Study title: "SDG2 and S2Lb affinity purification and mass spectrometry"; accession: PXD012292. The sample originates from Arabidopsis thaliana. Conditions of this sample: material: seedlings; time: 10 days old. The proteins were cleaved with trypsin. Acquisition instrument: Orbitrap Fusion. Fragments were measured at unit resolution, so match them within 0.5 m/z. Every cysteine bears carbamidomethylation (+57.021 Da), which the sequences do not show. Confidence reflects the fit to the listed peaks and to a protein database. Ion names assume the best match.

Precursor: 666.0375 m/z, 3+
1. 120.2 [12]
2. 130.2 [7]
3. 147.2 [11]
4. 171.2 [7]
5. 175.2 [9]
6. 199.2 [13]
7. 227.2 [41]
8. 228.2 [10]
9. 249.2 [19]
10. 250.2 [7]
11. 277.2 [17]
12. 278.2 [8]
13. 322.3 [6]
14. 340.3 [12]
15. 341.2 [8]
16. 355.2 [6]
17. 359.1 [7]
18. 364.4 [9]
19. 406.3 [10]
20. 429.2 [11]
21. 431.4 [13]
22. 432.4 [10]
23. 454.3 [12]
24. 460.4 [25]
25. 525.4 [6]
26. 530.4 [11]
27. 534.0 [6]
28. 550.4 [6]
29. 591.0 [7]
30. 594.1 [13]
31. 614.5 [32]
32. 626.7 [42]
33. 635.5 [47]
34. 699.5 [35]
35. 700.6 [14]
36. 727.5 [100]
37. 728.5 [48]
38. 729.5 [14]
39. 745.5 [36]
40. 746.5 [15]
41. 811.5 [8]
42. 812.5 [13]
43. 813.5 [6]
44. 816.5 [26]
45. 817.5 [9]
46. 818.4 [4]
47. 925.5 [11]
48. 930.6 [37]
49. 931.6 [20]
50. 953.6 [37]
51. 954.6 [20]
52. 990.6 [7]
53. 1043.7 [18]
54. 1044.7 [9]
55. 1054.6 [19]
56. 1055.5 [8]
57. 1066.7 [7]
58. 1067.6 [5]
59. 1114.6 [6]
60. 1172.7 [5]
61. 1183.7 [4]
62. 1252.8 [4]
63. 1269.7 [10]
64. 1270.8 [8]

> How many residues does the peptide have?
A total of 19 residues.

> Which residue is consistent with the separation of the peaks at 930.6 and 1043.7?
The difference is 113.1, which corresponds to leucine or isoleucine (L/I), residue mass 113.1.

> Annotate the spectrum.
147.2 = y1 +K, 431.4 = y4 +NAV, 530.4 = y5 +V, 745.5 = y7 +SQ, 816.5 = y8 +A, 930.6 = y9 +N, 1043.7 = y10 +L, 1172.7 = y11 +E, 1269.7 = y12 +P, 635.5 = y12^2, 460.4 = b4, 614.5 = b6 +PG, 727.5 = b7 +L, 364.4 = b7^2, 953.6 = b9 +PE, 1066.7 = b10 +L, 534.0 = b10^2, 591.0 = b11^2 +N, 626.7 = b12^2 +A, 925.5 = b18^2, 130.2 = y1-NH3, 1252.8 = y12-NH3, 699.5 = a7, 120.2 = imm(F), 728.5 = b7+i, 746.5 = y7+i, 817.5 = y8+i, 931.6 = y9+i, 954.6 = b9+i, 1044.7 = y10+i, 1067.6 = b10+i, 1270.8 = y12+i

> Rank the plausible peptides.
RFGVPGLPELNASQVNAVK
Probability correct: 99%

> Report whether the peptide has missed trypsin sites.
The enzyme failed to cut after R1, giving a count of 1.

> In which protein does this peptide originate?
Regulator of nonsense transcripts 1 homolog (UPF1, Q9FJR0), residues 480 to 498.